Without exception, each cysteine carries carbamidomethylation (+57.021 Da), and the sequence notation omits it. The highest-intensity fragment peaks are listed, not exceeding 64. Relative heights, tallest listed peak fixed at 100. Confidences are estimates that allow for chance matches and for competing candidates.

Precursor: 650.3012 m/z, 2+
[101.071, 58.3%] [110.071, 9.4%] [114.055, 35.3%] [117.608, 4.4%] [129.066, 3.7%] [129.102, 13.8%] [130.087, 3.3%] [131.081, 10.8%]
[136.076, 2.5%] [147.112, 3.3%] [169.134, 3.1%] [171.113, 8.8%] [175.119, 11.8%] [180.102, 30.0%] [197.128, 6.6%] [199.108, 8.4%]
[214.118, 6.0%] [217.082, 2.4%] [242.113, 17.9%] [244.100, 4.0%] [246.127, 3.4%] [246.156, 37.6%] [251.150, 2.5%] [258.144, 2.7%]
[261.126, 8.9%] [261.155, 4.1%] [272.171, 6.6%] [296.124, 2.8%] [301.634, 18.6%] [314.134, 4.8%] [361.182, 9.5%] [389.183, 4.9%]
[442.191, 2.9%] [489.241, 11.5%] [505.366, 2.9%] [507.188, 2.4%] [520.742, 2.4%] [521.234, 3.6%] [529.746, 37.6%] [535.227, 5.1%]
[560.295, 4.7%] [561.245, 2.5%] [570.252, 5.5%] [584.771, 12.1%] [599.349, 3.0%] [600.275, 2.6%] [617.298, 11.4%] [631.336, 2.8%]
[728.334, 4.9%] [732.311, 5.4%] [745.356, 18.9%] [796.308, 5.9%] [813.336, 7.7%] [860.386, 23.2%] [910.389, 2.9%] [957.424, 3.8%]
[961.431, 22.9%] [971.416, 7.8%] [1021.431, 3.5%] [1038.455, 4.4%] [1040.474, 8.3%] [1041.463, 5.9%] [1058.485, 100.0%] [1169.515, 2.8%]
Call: [Acetyl]-AQPTDQQQDAR
Conf.: 0.99
Elemental formula: C51H82N18O22
Calculated monoisotopic mass: 1298.5851 Da
Matched intensity: 69%
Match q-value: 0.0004
Matched peaks:
y9+	1058.485
Imm-Q	101.071
y9++	529.746
y2+	246.156
b1+	114.055
y7+	860.386
y8+	961.431
y6+	745.356
b2+	242.113
y10-H2O++	584.771
y1+	175.119
y4+	489.241
y5+	617.298
y3+	361.182
int PT-CO	171.113
int PT	199.108
y9-H2O+	1040.474
a2+	214.118
y9-NH3+	1041.463
int PTDQQ	570.252
y6-NH3+	728.334
int PTD	314.134
y9-NH3++	521.234
int QPTD	442.191
y10-NH3+	1169.515
int PTD-H2O	296.124
y5-NH3+	600.275
int TD	217.082
y9-H2O++	520.742

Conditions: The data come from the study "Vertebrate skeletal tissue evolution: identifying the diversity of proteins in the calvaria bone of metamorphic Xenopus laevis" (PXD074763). The sample analysed here came from Xenopus laevis. Recorded for this sample: material: calvaria bone (frontoparietal); time: stage NF60 (metamorphic tadpole). Cleaved with trypsin. The mass spectrometer used was Q Exactive HF-X, with HCD as the fragmentation method.